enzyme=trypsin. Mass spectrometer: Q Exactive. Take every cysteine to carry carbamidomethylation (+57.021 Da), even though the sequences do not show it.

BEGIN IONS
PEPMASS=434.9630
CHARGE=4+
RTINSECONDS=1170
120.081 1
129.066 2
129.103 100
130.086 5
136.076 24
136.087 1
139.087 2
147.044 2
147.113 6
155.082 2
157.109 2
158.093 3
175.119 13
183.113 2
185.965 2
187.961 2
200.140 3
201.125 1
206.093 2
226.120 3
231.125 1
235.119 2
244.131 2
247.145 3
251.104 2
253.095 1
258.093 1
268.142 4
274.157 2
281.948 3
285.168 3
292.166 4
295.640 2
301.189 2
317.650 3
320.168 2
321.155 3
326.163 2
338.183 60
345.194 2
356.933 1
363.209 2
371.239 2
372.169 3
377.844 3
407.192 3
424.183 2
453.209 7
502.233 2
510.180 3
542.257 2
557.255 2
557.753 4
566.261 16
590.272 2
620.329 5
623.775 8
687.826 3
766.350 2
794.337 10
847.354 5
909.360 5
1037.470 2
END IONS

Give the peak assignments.
y1 (175.119), y2 (338.183), y3 (453.209), y4 (590.272), y4++ (295.640), y6 (847.354), y6++ (424.183), y7++ (502.233), y8++ (566.261), y8+++ (377.844), y9++ (623.775), y10++ (687.826), b2 (200.140), b3 (363.209), y1-H2O (157.109), y1-NH3 (158.093), y2-NH3 (321.155), y8-H2O++ (557.255), y8-NH3++ (557.753), b2-NH3 (183.113), b3-H2O (345.194), int. KD (244.131), int. HD (253.095), int. PC (258.093), int. QR (285.168), int. KY (292.166), int. YKD (407.192), int. PCHD (510.180), int. QRPC (542.257), imm(Y) (136.076)

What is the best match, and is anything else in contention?
1. AKYKDQRPCHDYR | 98%

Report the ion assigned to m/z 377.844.
m/z 377.844, ion y8+++, the last 8 residues (QRPCHDYR), charge 3+.